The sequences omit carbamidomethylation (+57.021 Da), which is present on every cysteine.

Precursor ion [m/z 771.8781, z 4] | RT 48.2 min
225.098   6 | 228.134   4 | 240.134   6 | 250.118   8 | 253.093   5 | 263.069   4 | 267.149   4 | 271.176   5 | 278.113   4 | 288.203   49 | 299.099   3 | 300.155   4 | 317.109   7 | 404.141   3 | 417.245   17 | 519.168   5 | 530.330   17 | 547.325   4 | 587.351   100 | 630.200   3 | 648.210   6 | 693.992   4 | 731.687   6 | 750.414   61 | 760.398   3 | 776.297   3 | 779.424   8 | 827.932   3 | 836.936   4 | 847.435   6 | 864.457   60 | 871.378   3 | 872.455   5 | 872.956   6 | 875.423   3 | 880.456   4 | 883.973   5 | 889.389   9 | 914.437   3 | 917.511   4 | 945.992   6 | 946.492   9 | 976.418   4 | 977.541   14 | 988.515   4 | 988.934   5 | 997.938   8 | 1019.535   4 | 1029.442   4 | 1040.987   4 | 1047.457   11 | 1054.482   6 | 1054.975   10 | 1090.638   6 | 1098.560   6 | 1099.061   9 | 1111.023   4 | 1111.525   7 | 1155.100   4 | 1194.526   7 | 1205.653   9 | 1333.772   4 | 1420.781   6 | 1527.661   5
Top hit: SDNSDEKLSAFFADHSKDILNYGLEIR
Est. probability: 99%
Could also be: none
Formula: C135H206N36O47 | Theoretical neutral mass: 3083.4836 Da | Matched intensity: 88% | Bonds covered: 22 of 26 | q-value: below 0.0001
What each peak is:
* 288.20 = y2
* 417.25 = y3
* 530.33 = y4
* 587.35 = y5
* 750.41 = y6
* 864.46 = y7
* 977.54 = y8
* 1205.65 = y10
* 1420.78 = y12
* 779.42 = y13++
* 836.94 = y14++
* 872.46 = y15++
* 945.99 = y16++
* 1098.56 = y19++
* 1155.10 = y20++
* 317.11 = b3
* 404.14 = b4
* 519.17 = b5
* 648.21 = b6
* 889.39 = b8
* 976.42 = b9
* 1047.46 = b10
* 1194.53 = b11
* 1527.66 = b14
* 997.94 = b18++
* 1054.48 = b19++
* 1111.02 = b20++
* 271.18 = y2-NH3
* 847.44 = y7-NH3
* 827.93 = y14-H2O++
* 299.10 = b3-H2O
* 630.20 = b6-H2O
* 871.38 = b8-H2O
* 1029.44 = b10-H2O
* 988.93 = b18-H2O++
* 225.10 = int(HS)
* 228.13 = int(LN)
* 250.12 = int(NY-CO)
* 253.09 = int(DH)
* 278.11 = int(NY)
* 300.16 = int(GLE)
* 872.96 = y15++ 13C
* 946.49 = y16++ 13C
* 1054.98 = b19++ 13C
* 1099.06 = y19++ 13C
* 1111.53 = b20++ 13C

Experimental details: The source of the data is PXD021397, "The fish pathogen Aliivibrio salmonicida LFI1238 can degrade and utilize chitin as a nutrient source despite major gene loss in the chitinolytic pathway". The sample comes from Aliivibrio salmonicida LFI1238. Sample conditions: strain: LFI1238; medium: minimal medium with 1% beta-chitin as sole carbon source; time: mid-exponential phase. The enzyme used for digestion was trypsin. Fragmentation by HCD; spectra measured on Q Exactive.